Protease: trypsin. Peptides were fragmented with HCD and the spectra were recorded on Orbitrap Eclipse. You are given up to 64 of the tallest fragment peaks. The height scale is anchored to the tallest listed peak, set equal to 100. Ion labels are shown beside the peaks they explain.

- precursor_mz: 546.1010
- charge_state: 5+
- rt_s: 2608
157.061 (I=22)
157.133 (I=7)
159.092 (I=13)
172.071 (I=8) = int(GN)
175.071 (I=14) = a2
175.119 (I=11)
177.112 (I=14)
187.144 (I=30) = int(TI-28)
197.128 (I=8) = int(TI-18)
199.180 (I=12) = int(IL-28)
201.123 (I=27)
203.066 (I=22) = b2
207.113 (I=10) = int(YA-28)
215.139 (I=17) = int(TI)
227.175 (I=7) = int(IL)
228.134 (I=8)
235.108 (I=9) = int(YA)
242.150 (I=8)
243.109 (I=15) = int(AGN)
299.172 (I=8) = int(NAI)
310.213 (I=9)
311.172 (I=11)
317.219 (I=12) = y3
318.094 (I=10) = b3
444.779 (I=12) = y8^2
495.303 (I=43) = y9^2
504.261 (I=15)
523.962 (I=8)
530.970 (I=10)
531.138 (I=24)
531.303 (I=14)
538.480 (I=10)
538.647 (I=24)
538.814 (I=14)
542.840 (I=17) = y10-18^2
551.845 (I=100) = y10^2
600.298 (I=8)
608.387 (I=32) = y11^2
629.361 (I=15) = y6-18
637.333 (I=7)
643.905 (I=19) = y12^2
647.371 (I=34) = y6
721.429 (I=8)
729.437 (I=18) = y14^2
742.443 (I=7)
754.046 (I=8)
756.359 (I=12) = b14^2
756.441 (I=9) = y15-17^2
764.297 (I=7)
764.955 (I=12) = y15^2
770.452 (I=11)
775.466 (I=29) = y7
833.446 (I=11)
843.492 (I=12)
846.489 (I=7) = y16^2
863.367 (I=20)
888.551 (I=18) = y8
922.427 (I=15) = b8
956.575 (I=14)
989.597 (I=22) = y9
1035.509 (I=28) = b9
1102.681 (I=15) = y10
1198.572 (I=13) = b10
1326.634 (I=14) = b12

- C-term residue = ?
  Lysine (K)

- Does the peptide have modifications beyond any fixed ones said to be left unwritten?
  None.

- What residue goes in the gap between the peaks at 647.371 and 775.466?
  Gap of 128.095 observed, consistent with residue mass 128.095 for lysine (K).

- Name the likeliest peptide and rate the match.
  SDDTFVRTIYAGNAILTLKSKDAVK 99%